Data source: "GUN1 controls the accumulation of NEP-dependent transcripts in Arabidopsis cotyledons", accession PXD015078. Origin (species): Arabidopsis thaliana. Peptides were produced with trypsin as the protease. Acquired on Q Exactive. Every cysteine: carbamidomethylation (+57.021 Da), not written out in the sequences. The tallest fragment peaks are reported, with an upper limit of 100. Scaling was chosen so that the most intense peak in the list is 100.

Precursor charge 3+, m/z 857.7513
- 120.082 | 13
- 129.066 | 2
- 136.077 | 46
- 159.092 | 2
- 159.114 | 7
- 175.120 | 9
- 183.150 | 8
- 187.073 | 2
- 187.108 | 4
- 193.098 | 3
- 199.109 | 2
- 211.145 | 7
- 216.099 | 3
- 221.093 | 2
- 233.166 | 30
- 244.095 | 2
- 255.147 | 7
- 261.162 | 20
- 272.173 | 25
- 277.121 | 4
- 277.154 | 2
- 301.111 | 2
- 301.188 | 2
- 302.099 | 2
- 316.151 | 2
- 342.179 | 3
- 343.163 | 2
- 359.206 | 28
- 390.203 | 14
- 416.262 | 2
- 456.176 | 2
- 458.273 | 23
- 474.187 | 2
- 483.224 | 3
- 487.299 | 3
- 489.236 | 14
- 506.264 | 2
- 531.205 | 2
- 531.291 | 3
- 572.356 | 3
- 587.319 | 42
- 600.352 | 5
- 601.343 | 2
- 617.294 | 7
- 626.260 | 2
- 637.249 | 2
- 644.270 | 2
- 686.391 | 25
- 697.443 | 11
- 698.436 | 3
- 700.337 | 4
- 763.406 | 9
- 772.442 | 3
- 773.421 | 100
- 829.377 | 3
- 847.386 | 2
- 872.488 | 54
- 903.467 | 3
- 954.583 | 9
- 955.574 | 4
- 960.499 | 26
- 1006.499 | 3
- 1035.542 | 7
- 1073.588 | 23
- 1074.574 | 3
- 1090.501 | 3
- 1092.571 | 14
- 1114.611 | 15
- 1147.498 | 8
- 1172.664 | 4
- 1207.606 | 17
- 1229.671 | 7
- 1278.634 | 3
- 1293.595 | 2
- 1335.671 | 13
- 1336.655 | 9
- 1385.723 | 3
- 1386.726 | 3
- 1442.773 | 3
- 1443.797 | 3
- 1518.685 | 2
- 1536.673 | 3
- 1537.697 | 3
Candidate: LFEPIYDQTEGADGYVSVEVSPR (almost certain, 99%)
Mods: none
Precursor mass error: +5.6 ppm
Matched intensity: 76%
Bonds covered: 18 of 22
Residues the ladder does not order: L1-F2, P4-I5, D7-Q8, T9-E10
Matched peaks: 120.082 imm(F), 129.066 GA internal, 136.077 imm(Y), 159.114 VS-CO internal, 175.120 y1, 183.150 PI-CO internal, 187.073 EG internal, 187.108 VS internal, 193.098 GY-CO internal, 211.145 PI internal, 216.099 DQ-CO internal, 221.093 GY internal, 233.166 a2, 244.095 DQ internal, 255.147 y2-NH3, 261.162 b2, 272.173 y2, 277.121 FE internal, 277.154 IY internal, 316.151 SVE internal, 342.179 y3-NH3, 359.206 y3, 390.203 b3, 458.273 y4, 474.187 DQTE internal, 489.236 PIYD internal, 587.319 y5, 600.352 b5, 617.294 PIYDQ internal, 686.391 y6, 763.406 b6, 773.421 y7, 872.488 y8, 1006.499 b8, 1035.542 y9, 1074.574 y10-H2O, 1090.501 b9-NH3, 1092.571 y10, 1207.606 y11, 1278.634 y12, 1293.595 b11, 1335.671 y13, 1518.685 b14-H2O, 1536.673 b14